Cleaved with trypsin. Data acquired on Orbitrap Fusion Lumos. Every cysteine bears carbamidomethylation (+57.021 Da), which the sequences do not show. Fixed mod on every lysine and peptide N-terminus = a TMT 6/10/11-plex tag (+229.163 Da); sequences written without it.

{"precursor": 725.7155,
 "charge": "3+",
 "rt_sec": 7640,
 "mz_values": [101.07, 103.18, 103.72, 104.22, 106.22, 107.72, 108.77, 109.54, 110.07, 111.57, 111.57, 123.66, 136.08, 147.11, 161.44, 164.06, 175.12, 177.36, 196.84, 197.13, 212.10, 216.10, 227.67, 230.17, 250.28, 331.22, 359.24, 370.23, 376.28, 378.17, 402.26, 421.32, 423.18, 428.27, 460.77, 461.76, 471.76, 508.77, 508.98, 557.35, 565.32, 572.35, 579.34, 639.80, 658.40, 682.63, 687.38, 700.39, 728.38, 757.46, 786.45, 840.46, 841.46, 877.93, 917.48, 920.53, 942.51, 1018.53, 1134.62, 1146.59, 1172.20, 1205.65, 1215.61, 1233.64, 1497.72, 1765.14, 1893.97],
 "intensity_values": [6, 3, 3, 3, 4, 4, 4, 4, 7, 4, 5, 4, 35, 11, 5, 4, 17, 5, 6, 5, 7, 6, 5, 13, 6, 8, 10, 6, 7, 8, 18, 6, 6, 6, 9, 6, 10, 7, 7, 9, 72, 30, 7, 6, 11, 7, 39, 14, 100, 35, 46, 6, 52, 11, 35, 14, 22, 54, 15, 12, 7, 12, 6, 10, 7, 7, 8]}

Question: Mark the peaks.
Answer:
* 175.12 = y1
* 359.24 = y3
* 572.35 = y5
* 687.38 = y6
* 786.45 = y7
* 917.48 = y8
* 1018.53 = y9
* 1146.59 = y10
* 331.22 = b1
* 402.26 = b2
* 565.32 = b3
* 728.38 = b4
* 841.46 = b5
* 942.51 = b6
* 1215.61 = y11-H2O
* 700.39 = a4
* 216.10 = int(SQ)
* 101.07 = immonium Q
* 136.08 = immonium Y
* 230.17 = intact tag

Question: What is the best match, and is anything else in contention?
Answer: {"TAYYLTSQTMVDNVALR": "99%"}

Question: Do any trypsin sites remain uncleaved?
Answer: The peptide contains none.

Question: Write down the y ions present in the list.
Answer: y1, y3, y5, y6, y7, y8, y9 and y10.

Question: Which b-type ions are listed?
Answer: b1, b2, b3, b4, b5 and b6.